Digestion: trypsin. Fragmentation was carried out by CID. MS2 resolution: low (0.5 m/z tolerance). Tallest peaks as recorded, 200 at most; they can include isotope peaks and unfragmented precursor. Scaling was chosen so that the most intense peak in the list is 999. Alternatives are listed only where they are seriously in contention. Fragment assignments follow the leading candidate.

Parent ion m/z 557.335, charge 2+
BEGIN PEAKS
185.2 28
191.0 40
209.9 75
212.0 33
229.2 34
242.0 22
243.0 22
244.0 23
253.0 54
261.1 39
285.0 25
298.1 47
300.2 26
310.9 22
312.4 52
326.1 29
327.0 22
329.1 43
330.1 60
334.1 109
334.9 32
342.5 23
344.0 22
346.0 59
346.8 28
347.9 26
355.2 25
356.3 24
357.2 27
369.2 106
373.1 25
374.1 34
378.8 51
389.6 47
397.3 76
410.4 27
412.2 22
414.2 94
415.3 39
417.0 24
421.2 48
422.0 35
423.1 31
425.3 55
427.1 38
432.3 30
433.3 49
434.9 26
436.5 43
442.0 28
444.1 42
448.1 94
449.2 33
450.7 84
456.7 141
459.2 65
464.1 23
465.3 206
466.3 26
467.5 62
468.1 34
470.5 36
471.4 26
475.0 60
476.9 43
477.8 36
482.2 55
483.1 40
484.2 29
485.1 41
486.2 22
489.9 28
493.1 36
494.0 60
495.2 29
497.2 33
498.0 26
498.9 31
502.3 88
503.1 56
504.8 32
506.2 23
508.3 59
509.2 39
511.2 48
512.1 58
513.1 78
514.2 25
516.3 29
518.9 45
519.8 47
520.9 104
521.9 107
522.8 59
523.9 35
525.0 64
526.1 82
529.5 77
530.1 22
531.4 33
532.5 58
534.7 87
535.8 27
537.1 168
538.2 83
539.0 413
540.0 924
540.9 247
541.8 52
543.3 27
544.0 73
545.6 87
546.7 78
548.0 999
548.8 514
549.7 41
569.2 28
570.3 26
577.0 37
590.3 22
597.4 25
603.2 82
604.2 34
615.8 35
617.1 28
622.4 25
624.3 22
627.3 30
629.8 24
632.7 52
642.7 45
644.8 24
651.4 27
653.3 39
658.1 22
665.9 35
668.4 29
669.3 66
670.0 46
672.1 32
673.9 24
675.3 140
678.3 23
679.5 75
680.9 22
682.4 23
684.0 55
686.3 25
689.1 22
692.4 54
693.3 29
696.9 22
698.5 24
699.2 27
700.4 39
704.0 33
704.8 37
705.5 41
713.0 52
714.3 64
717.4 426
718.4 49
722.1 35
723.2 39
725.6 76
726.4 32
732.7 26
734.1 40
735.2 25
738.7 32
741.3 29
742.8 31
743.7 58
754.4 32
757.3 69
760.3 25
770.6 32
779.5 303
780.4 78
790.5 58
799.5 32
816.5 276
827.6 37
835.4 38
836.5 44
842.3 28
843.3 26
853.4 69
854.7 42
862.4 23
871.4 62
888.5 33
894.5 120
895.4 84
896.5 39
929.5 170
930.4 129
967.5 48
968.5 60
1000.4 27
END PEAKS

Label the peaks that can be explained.
261.1 → y2
502.3 → y4
603.2 → y5
717.4 → y6
816.5 → y7
929.5 → y8
465.3 → y8++
185.2 → b2
397.3 → b4
369.2 → a4
548.0 → precursor-H2O++
604.2 → y5 isotope
718.4 → y6 isotope
930.4 → y8 isotope

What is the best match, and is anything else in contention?
LALVNTQLNK
Estimated confidence: 99%

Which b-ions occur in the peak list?
b2 and b4.

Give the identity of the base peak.
Peak at m/z 548.0, assigned precursor-H2O++: the whole peptide after loss of water.

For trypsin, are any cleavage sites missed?
Missed sites: 0.